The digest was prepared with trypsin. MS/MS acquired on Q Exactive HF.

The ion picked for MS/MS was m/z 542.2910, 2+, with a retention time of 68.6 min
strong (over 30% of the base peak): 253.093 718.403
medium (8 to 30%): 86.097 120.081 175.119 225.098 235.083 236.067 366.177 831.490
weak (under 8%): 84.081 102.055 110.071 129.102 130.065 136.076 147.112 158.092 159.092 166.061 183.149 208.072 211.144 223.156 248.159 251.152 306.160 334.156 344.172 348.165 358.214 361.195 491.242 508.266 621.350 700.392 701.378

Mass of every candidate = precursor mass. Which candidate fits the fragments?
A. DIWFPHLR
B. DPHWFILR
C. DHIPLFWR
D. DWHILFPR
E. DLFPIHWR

The answer is C, DHIPLFWR. Counting the matched b and y ions gives 1 for A, 1 for B, 8 for C, 1 for D and 2 for E.

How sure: 0.99
Labelled peaks: {"y(1) +R": 175.119, "y(2) +W": 361.195, "y(3) +F": 508.266, "y(4) +L": 621.350, "y(5) +P": 718.403, "y(6) +I": 831.490, "b(2) +DH": 253.093, "b(3) +I": 366.177, "y(1)-NH3": 158.092, "y(2)-NH3": 344.172, "y(3)-NH3": 491.242, "y(5)-NH3": 701.378, "b(2)-H2O": 235.083, "b(3)-H2O": 348.165, "a(2)": 225.098, "int(IP-CO)": 183.149, "int(IP)": 211.144, "int(HI-CO)": 223.156, "int(HI)": 251.152, "int(FW-CO)": 306.160, "int(FW)": 334.156, "int(PLF)": 358.214, "imm. L/I": 86.097, "imm. H": 110.071, "imm. F": 120.081, "imm. W": 159.092}